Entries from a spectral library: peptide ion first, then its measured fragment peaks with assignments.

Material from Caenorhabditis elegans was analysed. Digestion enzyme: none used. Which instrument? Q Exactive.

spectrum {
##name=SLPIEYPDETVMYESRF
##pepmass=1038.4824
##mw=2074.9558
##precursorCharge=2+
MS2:
x:173.127; h:4; annotation:a2 | x:183.147; h:9; annotation:internal LP-28 |
x:201.121; h:2; annotation:b2 | x:211.142; h:8; annotation:internal LP |
x:281.135; h:2 | x:298.173; h:5; annotation:b3 |
x:340.183; h:22; annotation:internal PIE | x:357.208; h:1 |
x:393.246; h:1; annotation:b4-18 | x:409.215; h:3; annotation:y3 |
x:411.255; h:2; annotation:b4 | x:475.253; h:4 |
x:503.245; h:13; annotation:internal PIEY | x:522.287; h:5; annotation:b5-18 |
x:538.256; h:3; annotation:y4 | x:540.298; h:4; annotation:b5 |
x:547.136; h:1 | x:565.149; h:1 |
x:590.274; h:1 | x:675.362; h:3; annotation:a6 |
x:685.347; h:5; annotation:b6-18 | x:701.321; h:3; annotation:y5 |
x:703.359; h:4; annotation:b6 | x:832.355; h:7; annotation:y6 |
x:888.560; h:2 | x:931.425; h:2; annotation:y7 |
x:941.865; h:1 | x:1032.466; h:4; annotation:y8 |
x:1044.478; h:2; annotation:b9 | x:1161.516; h:5; annotation:y9 |
x:1276.535; h:4; annotation:y10 | x:1373.590; h:100; annotation:y11 |
x:1376.589; h:4 | x:1536.650; h:48; annotation:y12 |
x:1647.674; h:1; annotation:y13-18 | x:1665.695; h:28; annotation:y13 |
x:1668.681; h:2 | x:1778.778; h:6; annotation:y14 |
x:1857.814; h:5; annotation:y15-18 | x:1875.832; h:89; annotation:y15 |
x:1883.236; h:2
}
Confidence: very high